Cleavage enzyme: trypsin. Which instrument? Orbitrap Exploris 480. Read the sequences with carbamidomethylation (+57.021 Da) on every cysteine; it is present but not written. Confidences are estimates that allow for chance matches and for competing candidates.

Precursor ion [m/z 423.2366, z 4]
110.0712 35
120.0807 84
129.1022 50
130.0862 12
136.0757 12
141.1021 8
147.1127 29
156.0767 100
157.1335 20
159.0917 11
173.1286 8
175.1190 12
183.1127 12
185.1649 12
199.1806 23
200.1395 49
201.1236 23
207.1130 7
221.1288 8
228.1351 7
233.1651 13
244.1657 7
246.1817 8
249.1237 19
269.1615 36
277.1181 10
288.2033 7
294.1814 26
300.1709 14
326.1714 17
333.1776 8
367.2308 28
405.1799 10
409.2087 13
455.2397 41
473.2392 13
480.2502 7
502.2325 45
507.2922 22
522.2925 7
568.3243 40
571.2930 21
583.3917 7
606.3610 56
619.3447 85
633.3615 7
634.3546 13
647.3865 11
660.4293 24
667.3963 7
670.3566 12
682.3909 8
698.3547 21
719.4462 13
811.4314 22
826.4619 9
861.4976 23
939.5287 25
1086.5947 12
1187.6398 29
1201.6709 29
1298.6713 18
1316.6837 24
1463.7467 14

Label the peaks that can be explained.
  147.1127 y1
  246.1817 y2
  682.3909 y6
  228.1351 y6^3
  811.4314 y7
  939.5287 y8
  1086.5947 y9
  1187.6398 y10
  1316.6837 y11
  1463.7467 y12
  129.1022 y1-H2O
  130.0862 y1-NH3
  1298.6713 y11-H2O
  861.4976 b7-H2O
  199.1806 a2
  110.0712 imm H
  120.0807 imm F

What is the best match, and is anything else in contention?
{"LLFETFKEEGHLVK": "firm"}

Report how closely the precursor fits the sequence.
The deviation from the calculated m/z of 423.2357 is +2.1 ppm.

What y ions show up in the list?
y1, y2, y6, y7, y8, y9, y10, y11 and y12.